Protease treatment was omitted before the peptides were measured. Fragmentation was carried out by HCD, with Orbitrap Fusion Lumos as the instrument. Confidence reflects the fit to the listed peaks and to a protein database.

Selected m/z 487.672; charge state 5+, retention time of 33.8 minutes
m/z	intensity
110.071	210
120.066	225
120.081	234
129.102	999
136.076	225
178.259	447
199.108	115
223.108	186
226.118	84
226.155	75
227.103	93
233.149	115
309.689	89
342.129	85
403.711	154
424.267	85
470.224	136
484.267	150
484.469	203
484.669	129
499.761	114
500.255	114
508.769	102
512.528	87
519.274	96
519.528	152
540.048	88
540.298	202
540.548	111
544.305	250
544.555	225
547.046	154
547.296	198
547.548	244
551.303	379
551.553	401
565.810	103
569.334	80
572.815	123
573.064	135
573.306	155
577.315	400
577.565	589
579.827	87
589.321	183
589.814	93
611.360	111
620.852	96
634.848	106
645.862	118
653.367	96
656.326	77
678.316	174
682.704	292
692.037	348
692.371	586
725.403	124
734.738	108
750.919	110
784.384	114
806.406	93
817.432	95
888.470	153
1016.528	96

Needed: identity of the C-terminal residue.
T, threonine.

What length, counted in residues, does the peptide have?
It contains 22 residues.

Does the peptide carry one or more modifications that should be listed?
Nope.

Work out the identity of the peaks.
  120.07 y1
  233.15 y2
  817.43 y7
  888.47 y8
  1016.53 y9
  508.77 y9(2+)
  750.92 y14(2+)
  226.16 b2
  470.22 b4
  403.71 b7(2+)
  589.32 b11(2+)
  653.37 b12(2+)
  734.74 b20(3+)
  499.76 y9-H2O(2+)
  500.26 y9-NH3(2+)
  227.10 b4-NH3(2+)
  484.27 precursor-NH3(5+)
  342.13 internal PED
  678.32 internal PEDKAH
  110.07 imm H
  120.08 imm F
  484.47 precursor-NH3(5+)+i
  484.67 precursor-NH3(5+)+2i

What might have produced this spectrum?
KPEDKAHKAATKIQASFRGHIT - 0.99

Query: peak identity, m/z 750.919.
The signal at m/z 750.919 corresponds to y14(2+), namely the last 14 residues (AATKIQASFRGHIT), charge 2+.

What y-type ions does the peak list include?
y1, y2, y7, y8, y9 and y14.

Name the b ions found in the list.
b2, b4, b7, b11, b12 and b20.